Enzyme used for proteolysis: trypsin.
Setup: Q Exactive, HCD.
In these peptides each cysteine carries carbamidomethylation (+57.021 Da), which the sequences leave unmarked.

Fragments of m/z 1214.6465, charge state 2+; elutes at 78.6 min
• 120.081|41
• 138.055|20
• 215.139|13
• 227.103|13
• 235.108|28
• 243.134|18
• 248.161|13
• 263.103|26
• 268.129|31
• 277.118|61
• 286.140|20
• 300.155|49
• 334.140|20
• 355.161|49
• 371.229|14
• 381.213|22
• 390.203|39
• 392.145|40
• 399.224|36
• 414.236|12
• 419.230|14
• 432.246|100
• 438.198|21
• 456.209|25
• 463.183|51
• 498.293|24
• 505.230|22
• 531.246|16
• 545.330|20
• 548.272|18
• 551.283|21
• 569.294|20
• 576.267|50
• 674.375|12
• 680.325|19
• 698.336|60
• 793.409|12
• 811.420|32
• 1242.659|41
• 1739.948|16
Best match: IADFELPSTIVPEQTIEIPSTK (90%)
Modifications: none; Calculated mass: 2427.2785 Da; Measured neutral mass: 2427.278 Da; Stretches of unproven order: I1-D3, F4-E5, P7-V11, P12-I16, P19-S20, T21-K22
Matched peaks: F immonium at 120.081; y2 at 248.161; int. PST-H2O at 268.129; int. PST at 286.140; b3 at 300.155; int. ADF at 334.140; int. PEQ at 355.161; int. FEL at 390.203; int. DFE at 392.145; int. LPST at 399.224; y4-H2O at 414.236; y4 at 432.246; int. PEQT at 456.209; int. ADFE at 463.183; int. PSTIV at 498.293; int. DFEL at 505.230; y5 at 545.330; a5 at 548.272; int. PEQTI at 569.294; b5 at 576.267; y6 at 674.375; int. PEQTIE at 698.336; y11 at 1242.659; y16 at 1739.948